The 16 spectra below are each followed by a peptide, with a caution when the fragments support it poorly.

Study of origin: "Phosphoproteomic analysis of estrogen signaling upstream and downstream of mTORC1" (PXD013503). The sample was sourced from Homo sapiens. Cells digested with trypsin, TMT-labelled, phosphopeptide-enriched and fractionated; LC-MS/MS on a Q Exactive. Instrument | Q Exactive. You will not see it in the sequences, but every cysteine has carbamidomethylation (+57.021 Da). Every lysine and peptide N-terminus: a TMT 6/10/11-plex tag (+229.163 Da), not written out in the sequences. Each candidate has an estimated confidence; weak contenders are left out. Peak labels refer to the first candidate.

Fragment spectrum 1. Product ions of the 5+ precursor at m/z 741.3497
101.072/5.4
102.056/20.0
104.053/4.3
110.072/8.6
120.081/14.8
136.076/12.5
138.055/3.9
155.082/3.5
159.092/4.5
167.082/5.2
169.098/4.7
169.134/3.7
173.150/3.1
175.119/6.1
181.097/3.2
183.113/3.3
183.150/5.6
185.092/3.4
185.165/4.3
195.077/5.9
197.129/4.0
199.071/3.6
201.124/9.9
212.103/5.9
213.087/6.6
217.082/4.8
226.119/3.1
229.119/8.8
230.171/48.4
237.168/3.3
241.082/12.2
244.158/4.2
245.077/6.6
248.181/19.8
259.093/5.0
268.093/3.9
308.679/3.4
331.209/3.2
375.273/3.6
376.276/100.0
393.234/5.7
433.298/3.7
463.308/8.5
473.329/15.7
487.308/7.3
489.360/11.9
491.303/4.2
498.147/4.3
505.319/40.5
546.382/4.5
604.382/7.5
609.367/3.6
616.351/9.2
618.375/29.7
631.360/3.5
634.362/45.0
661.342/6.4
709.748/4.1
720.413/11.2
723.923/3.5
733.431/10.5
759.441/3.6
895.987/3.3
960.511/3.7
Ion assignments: -
Rank 1: not identified
Precursor neutral mass: 3701.712 Da

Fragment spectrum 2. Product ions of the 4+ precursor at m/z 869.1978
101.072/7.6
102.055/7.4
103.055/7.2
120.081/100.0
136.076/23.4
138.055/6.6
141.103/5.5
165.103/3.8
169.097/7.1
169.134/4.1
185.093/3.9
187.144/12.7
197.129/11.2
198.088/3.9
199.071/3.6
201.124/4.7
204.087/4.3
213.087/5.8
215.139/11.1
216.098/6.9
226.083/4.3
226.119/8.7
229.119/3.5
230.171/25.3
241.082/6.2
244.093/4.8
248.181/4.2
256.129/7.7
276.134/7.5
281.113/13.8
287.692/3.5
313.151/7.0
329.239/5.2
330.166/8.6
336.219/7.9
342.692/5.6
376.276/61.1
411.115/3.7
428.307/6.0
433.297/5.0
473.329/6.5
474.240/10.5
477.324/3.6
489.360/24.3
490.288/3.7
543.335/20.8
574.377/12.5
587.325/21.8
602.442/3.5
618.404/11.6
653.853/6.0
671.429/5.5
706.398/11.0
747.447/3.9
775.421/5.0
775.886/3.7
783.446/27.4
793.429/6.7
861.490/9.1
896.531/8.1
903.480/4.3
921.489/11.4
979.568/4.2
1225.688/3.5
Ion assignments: -
Rank 1: none found
Precursor neutral mass: 3472.762 Da

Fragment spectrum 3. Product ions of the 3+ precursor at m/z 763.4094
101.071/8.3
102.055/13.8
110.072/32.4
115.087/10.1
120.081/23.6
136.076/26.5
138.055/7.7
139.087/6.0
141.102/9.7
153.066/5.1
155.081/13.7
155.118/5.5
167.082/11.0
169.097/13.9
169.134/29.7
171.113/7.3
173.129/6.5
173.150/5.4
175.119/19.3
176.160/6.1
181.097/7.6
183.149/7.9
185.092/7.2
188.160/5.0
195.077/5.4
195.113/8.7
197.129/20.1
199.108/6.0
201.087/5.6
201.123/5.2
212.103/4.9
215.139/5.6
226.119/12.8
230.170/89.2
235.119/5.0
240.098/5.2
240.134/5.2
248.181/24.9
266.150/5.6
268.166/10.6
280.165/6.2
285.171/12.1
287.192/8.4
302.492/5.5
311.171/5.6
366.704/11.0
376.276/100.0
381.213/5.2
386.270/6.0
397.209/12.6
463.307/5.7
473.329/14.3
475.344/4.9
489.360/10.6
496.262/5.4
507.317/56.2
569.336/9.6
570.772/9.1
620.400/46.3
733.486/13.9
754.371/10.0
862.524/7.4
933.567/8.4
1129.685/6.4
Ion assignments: -
Rank 1: no peptide assigned
Precursor neutral mass: 2287.206 Da

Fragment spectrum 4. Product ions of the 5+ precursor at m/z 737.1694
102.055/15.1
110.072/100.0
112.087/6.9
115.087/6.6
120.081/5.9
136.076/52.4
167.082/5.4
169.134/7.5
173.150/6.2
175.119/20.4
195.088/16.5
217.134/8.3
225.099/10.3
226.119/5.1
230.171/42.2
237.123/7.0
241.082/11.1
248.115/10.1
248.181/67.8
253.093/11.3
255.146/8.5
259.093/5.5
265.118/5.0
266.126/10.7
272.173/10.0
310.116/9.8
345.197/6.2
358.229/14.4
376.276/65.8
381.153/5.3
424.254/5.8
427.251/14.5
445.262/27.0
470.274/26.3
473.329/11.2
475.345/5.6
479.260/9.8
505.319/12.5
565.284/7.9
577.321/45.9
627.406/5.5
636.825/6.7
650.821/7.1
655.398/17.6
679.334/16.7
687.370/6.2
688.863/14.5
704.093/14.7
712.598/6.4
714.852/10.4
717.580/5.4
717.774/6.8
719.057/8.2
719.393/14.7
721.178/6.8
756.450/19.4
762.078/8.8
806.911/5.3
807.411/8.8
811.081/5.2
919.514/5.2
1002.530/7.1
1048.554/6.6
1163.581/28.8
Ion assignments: -
Rank 1: no confident match
Precursor neutral mass: 3680.811 Da

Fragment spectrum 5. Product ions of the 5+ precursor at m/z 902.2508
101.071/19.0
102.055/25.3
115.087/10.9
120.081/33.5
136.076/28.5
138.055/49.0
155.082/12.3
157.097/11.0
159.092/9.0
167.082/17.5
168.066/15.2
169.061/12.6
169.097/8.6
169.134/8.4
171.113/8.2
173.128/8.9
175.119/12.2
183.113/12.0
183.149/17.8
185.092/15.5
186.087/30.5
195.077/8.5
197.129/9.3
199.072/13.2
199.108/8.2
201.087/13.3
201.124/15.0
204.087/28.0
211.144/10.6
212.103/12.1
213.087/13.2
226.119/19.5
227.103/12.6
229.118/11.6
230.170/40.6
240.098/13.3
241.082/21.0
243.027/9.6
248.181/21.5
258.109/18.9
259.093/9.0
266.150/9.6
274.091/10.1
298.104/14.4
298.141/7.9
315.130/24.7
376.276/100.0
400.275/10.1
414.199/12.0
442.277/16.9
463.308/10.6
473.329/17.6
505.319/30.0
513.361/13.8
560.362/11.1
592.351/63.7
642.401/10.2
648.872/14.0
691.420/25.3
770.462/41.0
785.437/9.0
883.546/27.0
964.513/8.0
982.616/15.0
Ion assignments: -
Rank 1: no reliable match
Precursor neutral mass: 4506.218 Da

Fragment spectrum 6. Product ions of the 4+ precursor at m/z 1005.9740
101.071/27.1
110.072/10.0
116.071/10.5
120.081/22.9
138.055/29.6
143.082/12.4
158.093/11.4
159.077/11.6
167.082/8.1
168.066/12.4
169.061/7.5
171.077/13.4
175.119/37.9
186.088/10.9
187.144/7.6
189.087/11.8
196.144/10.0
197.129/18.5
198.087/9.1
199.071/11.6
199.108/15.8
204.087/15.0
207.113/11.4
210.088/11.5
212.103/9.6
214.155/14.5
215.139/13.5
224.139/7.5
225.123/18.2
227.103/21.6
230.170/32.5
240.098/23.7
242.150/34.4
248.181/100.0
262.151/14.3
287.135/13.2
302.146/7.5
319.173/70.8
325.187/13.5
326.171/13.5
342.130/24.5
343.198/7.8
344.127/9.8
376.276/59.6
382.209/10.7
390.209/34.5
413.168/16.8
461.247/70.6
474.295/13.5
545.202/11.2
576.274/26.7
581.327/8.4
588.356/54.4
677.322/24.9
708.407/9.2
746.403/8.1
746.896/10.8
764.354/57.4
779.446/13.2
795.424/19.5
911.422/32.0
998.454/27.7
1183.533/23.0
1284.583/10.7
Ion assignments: -
Rank 1: not identified
Precursor neutral mass: 4019.867 Da

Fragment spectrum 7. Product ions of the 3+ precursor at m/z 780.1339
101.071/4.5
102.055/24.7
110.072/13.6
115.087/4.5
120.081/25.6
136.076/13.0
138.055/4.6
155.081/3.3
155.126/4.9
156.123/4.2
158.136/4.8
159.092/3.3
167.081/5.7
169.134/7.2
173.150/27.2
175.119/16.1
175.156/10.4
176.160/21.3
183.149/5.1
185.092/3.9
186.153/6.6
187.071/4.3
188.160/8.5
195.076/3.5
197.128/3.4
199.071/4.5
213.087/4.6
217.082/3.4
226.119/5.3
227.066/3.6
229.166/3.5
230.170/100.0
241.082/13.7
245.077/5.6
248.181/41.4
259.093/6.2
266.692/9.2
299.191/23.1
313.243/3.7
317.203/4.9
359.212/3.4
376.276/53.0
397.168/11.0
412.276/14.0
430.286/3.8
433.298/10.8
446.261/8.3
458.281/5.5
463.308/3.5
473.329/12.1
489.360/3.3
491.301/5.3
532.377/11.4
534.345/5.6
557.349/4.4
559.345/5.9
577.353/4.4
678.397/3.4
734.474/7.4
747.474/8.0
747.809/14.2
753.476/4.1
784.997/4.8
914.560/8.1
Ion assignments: 376.276 (y1); 532.377 (y2); 266.692 (y2^2); 914.560 (y6); 734.474 (y9^2); 784.997 (y10^2); 397.168 (b1); 446.261 (b2-H3PO4); 559.345 (b3-H3PO4); 747.474 (parent-H3PO4^3); 120.081 (F immonium); 230.170 (tag ion); 747.809 (parent-H3PO4^3 M+1)
Rank 1: S[Phospho]FLITPVKPAVDRK
How sure: fairly high
Close rivals: SFLIT[Phospho]PVKPAVDRK [very low]
Too few site-determining ions to place the modification firmly.
Backbone bonds with an ion: 6 of 13; Protein match: CRACD-like protein (CRACDL, Q6NV74); Protein's organism: Homo sapiens; Precursor neutral mass: 2337.380 Da

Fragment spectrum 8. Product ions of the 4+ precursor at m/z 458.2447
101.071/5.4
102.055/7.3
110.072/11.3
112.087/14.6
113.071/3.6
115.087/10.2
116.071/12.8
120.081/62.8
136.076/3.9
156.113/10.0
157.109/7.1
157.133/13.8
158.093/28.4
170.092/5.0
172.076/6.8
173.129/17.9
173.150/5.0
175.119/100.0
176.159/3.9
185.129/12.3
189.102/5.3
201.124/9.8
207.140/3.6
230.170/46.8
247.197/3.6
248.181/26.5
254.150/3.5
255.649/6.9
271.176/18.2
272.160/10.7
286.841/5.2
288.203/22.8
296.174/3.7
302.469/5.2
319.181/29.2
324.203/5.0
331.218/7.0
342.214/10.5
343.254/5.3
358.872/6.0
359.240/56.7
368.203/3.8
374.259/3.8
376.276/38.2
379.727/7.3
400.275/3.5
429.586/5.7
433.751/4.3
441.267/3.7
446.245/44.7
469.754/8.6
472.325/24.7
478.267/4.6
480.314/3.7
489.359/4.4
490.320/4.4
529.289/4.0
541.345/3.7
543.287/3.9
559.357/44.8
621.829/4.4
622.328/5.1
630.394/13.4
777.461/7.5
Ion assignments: 175.119 (y1); 288.203 (y2); 359.240 (y3); 472.325 (y4); 559.357 (y5); 630.394 (y6); 777.461 (y7); 331.218 (b1); 446.245 (b2); 379.727 (b4^2); 296.174 (b5^3); 157.109 (y1-H2O); 158.093 (y1-NH3); 271.176 (y2-NH3); 342.214 (y3-NH3); 541.345 (y5-H2O); 478.267 (b6-H3PO4^2); 433.751 (parent-H3PO4^4); 157.133 (int(LA-CO)); 173.129 (int(SL-CO)); 185.129 (int(LA)); 201.124 (int(SL)); 254.150 (int(ASL-H2O)); 272.160 (int(ASL)); 441.267 (int(RRQ)); 101.071 (Q immonium); 112.087 (R-NH3 immonium); 120.081 (F immonium); 230.170 (tag ion)
Rank 1: TDRRQS[Phospho]FASLALR
How sure: high
Close rivals: nothing close
Backbone bonds with an ion: 11 of 12; Protein match: Ankyrin-3 (ANK3, Q12955); Protein's organism: Homo sapiens; Precursor neutral mass: 1828.950 Da

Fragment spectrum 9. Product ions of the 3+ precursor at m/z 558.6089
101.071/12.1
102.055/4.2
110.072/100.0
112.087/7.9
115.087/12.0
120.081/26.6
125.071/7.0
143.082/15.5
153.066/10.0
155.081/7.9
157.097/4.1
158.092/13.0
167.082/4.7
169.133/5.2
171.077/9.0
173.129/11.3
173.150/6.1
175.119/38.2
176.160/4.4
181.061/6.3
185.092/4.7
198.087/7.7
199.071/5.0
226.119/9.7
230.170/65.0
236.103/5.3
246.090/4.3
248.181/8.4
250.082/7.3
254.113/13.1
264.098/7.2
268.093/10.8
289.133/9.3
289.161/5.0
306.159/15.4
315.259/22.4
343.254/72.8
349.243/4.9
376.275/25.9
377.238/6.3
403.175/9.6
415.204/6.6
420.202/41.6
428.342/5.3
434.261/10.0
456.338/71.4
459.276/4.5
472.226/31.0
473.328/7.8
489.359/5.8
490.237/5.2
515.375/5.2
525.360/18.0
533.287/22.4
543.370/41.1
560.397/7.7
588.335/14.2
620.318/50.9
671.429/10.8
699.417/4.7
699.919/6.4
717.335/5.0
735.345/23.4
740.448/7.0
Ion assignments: 175.119 (y1); 306.159 (y2); 420.202 (y3); 533.287 (y4); 620.318 (y5); 735.345 (y6); 343.254 (b1); 456.338 (b2); 543.370 (b3); 671.429 (b4); 158.092 (y1-NH3); 289.133 (y2-NH3); 403.175 (y3-NH3); 717.335 (y6-H2O); 525.360 (b3-H2O); 740.448 (b5-H3PO4); 315.259 (a1); 428.342 (a2); 515.375 (a3); 246.090 (int(NM)); 101.071 (Q immonium); 112.087 (R-NH3 immonium); 230.170 (tag ion)
Rank 1: ILSQS[Phospho]TDSLNMR
How sure: medium
Close rivals: ILSQST[Phospho]DSLNMR [very low]
Too few site-determining ions to place the modification firmly.
Protein match: Rho guanine nucleotide exchange factor 2 (ARHGEF2, Q92974); Protein's organism: Homo sapiens; Precursor neutral mass: 1672.805 Da

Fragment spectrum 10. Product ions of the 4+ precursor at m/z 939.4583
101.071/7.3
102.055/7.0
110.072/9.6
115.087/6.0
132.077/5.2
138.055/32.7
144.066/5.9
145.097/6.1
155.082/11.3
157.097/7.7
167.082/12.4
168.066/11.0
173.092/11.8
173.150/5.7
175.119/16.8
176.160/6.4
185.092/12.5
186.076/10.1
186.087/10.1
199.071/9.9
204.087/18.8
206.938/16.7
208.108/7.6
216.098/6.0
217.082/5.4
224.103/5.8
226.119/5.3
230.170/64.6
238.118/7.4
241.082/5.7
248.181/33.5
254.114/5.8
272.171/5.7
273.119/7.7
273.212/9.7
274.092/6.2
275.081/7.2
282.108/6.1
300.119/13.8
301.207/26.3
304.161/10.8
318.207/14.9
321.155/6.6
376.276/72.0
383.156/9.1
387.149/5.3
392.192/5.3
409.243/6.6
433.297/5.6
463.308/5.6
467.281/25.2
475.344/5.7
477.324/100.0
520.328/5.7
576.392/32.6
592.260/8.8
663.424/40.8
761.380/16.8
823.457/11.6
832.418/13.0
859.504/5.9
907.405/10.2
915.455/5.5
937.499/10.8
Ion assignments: -
Rank 1: no confident match
Precursor neutral mass: 3753.804 Da

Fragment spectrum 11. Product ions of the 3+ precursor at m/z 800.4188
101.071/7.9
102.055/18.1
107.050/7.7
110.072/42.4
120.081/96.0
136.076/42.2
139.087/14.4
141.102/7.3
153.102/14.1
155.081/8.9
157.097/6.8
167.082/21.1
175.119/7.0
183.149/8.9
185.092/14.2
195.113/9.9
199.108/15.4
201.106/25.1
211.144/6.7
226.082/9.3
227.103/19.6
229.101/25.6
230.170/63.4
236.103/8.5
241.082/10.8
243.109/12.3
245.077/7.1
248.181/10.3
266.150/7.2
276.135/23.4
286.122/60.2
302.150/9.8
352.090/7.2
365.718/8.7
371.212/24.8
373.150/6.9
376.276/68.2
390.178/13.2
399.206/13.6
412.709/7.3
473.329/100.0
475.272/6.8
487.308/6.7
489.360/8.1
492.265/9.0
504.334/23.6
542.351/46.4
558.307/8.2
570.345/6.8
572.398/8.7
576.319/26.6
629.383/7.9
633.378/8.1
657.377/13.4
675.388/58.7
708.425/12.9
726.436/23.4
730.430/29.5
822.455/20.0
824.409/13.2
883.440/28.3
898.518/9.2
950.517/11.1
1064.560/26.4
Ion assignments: 376.276 (y1); 473.329 (y2); 824.409 (y5); 412.709 (y5^2); 475.272 (b3); 576.319 (b4); 675.388 (b5); 822.455 (b6); 950.517 (b7); 1064.560 (b8); 542.351 (y3-H3PO4); 629.383 (y4-H3PO4); 726.436 (y5-H3PO4); 558.307 (b4-H2O); 657.377 (b5-H2O); 157.097 (int(PS-CO)); 167.082 (int(PS-H2O)); 183.149 (int(IP-CO)); 185.092 (int(PS)); 201.106 (int(PM-CO)); 211.144 (int(IP)); 229.101 (int(PM)); 243.109 (int(QN)); 276.135 (int(FQ)); 286.122 (int(PMG)); 302.150 (int(MGI)); 352.090 (int(PSS[Phospho])); 390.178 (int(FQN)); 399.206 (int(PMGI)); 101.071 (Q immonium); 120.081 (F immonium); 230.170 (tag ion)
Rank 1: SSATVFQNPMGIIPSS[Phospho]PK
How sure: fairly high
Close rivals: nothing close
Backbone bonds with an ion: 9 of 17; Protein match: Nuclear receptor-interacting protein 1 (NRIP1, P48552); Protein's organism: Homo sapiens; Precursor neutral mass: 2398.235 Da

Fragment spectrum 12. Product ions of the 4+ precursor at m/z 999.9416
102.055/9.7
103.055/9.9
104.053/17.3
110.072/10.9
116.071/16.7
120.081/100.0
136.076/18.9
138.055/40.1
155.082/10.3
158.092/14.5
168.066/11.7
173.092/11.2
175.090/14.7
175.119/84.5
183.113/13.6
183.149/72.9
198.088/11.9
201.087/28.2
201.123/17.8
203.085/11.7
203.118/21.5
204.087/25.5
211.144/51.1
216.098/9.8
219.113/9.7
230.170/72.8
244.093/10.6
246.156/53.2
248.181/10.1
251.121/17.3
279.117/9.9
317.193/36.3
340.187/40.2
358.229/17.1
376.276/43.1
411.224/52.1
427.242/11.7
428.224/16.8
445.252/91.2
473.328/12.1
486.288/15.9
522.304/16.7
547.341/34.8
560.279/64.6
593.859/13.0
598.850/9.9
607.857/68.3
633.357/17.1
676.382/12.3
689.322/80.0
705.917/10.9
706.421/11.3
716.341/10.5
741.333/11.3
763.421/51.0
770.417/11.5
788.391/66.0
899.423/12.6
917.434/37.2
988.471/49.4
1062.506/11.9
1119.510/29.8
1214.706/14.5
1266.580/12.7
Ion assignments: 175.119 (y1); 246.156 (y2); 317.193 (y3); 445.252 (y4); 560.279 (y5); 689.322 (y6); 788.391 (y7); 917.434 (y8); 988.471 (y9); 1119.510 (y10); 1266.580 (y11); 358.229 (b1); 486.288 (b2); 633.357 (b3); 770.417 (b4); 1214.706 (b6); 607.857 (b6^2); 705.917 (b8^2); 158.092 (y1-NH3); 427.242 (y4-H2O); 428.224 (y4-NH3); 899.423 (y8-H2O); 598.850 (b6-H2O^2); 173.092 (int(EA-CO)); 175.090 (int(MA-CO)); 183.149 (int(PL-CO)); 201.087 (int(EA)); 203.085 (int(MA)); 211.144 (int(PL)); 216.098 (int(DQ-CO)); 219.113 (int(AF)); 244.093 (int(DQ)); 251.121 (int(FM-CO)); 279.117 (int(FM)); 340.187 (int(PLE)); 411.224 (int(PLEA)); 102.055 (E immonium); 104.053 (M immonium); 110.072 (H immonium); 120.081 (F immonium); 230.170 (tag ion); 706.421 (b8^2 M+1)
Rank 1: QQFHSKPVDS[Phospho]DS[Phospho]DDDPLEAFMAEVEDQAAR as its M+1 isotope
How sure: fairly high
Close rivals: nothing close
Backbone bonds with an ion: 17 of 29; Protein match: ATP-dependent RNA helicase DDX42 (DDX42, Q86XP3); Protein's organism: Homo sapiens; Precursor neutral mass: 3995.737 Da (M+1 peak)

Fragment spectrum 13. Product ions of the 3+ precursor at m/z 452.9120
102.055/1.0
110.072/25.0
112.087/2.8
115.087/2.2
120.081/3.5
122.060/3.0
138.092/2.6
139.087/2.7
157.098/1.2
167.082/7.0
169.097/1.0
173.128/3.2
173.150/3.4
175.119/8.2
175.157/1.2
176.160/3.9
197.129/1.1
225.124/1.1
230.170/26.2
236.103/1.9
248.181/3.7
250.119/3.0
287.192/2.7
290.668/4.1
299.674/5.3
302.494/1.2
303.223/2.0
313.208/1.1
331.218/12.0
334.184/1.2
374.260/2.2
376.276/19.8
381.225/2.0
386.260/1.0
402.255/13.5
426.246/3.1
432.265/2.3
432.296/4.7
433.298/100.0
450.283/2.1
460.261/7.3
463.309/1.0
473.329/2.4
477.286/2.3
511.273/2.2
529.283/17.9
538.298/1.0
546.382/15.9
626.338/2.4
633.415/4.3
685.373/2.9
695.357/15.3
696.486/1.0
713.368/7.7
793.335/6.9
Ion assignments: 376.276 (y1); 433.298 (y2); 546.382 (y3); 633.415 (y4); 331.218 (b1); 460.261 (b2); 529.283 (b3-H3PO4); 626.338 (b4-H3PO4); 713.368 (b5-H3PO4); 793.335 (b5-H2O); 303.223 (a1); 432.265 (a2); 102.055 (E immonium); 230.170 (tag ion)
Rank 1: TES[Phospho]PSLGK
How sure: high
Close rivals: nothing close
Backbone bonds with an ion: 6 of 7; Protein match: G protein-regulated inducer of neurite outgrowth 1 (GPRIN1, Q7Z2K8); Protein's organism: Homo sapiens; Precursor neutral mass: 1355.714 Da

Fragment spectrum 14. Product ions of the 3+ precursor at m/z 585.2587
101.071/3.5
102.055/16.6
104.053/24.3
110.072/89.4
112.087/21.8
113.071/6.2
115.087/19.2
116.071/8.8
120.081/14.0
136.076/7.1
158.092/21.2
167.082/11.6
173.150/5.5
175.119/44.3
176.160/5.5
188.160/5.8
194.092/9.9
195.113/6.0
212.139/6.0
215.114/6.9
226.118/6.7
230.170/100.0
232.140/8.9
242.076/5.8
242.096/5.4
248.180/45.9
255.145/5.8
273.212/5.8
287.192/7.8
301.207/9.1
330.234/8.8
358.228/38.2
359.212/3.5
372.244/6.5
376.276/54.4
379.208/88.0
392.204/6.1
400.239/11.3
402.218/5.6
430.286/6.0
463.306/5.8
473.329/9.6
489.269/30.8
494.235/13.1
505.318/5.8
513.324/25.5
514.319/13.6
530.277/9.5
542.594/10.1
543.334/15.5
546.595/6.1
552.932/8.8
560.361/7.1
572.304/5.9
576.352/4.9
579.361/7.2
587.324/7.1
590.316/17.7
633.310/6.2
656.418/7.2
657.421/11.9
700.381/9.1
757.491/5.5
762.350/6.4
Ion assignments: 175.119 (y1); 232.140 (y2); 379.208 (y3); 494.235 (y4); 287.192 (b1); 358.228 (b2); 489.269 (b3); 590.316 (b4); 158.092 (y1-NH3); 215.114 (y2-NH3); 633.310 (y5-NH3); 762.350 (y6-NH3); 572.304 (b4-H2O); 330.234 (a2); 102.055 (E immonium); 104.053 (M immonium); 112.087 (R-NH3 immonium); 120.081 (F immonium); 230.170 (tag ion)
Rank 1: GAMTS[Phospho]SMERDFGR
How sure: low
Close rivals: GAMTSS[Phospho]MERDFGR [low]
Too few site-determining ions to place the modification firmly.
Protein match: Myelin expression factor 2 (MYEF2, Q9P2K5); Protein's organism: Homo sapiens; Precursor neutral mass: 1752.754 Da

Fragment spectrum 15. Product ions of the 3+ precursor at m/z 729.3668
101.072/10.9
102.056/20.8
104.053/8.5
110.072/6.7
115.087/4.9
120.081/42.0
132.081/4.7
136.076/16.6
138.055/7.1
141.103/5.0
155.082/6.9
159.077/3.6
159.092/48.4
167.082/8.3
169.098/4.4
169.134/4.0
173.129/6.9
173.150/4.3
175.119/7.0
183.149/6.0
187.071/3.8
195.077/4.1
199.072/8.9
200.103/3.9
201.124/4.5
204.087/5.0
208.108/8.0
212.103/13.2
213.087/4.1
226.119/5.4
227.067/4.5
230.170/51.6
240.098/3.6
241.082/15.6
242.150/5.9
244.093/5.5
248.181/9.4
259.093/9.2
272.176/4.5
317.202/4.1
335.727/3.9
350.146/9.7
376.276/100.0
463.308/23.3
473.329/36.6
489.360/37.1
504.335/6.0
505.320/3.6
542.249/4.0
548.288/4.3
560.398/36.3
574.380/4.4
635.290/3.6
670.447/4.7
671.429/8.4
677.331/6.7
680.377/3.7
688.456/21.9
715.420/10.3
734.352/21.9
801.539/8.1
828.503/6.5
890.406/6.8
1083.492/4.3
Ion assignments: 376.276 (y1); 489.360 (y2); 560.398 (y3); 688.456 (y4); 801.539 (y5); 317.202 (b1); 548.288 (b4); 677.331 (b5); 734.352 (b6); 670.447 (y4-H2O); 671.429 (y4-NH3); 890.406 (b8-H3PO4); 101.072 (Q immonium); 102.056 (E immonium); 159.092 (W immonium); 230.170 (tag ion)
Rank 1: SSGSEGSS[Phospho]PNWLQALK
How sure: medium
Close rivals: SSGSEGS[Phospho]SPNWLQALK [very low]
Too few site-determining ions to place the modification firmly.
Protein match: 182 kDa tankyrase-1-binding protein (TNKS1BP1, Q9C0C2); Protein's organism: Homo sapiens; Precursor neutral mass: 2185.079 Da

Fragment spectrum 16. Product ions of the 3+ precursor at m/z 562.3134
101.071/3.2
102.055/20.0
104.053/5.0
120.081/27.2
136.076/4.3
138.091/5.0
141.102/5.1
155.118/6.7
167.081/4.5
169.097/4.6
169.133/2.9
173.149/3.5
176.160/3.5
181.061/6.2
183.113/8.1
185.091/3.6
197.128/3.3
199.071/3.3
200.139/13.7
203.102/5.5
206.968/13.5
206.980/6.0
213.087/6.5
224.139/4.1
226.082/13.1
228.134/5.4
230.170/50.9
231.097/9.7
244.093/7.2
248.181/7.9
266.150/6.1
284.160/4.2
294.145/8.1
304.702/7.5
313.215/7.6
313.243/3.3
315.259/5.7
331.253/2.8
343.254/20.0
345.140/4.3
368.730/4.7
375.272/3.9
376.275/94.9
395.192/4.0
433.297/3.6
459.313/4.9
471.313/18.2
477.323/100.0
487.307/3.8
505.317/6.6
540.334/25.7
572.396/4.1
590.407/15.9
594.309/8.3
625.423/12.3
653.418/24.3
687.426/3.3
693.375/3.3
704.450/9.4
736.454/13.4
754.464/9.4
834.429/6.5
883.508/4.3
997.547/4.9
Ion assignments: 376.275 (y1); 477.323 (y2); 590.407 (y3); 704.450 (y4); 343.254 (b1); 471.313 (b2); 459.313 (y2-H2O); 572.396 (y3-H2O); 687.426 (y4-NH3); 540.334 (b3-H3PO4); 653.418 (b4-H3PO4); 754.464 (b5-H3PO4); 834.429 (b5-H2O); 883.508 (b6-H3PO4); 997.547 (b7-H3PO4); 315.259 (a1); 200.139 (int(NL-CO)); 203.102 (int(TE-CO)); 213.087 (int(TE-H2O)); 226.082 (int(EN-H2O)); 228.134 (int(NL)); 231.097 (int(TE)); 244.093 (int(EN)); 345.140 (int(TEN)); 101.071 (Q immonium); 102.055 (E immonium); 230.170 (tag ion)
Rank 1: LQS[Phospho]LTENLTK
How sure: high
Close rivals: nothing close
Backbone bonds with an ion: 6 of 9; Protein match: Desmoplakin (DSP, P15924); Protein's organism: Homo sapiens; Precursor neutral mass: 1683.918 Da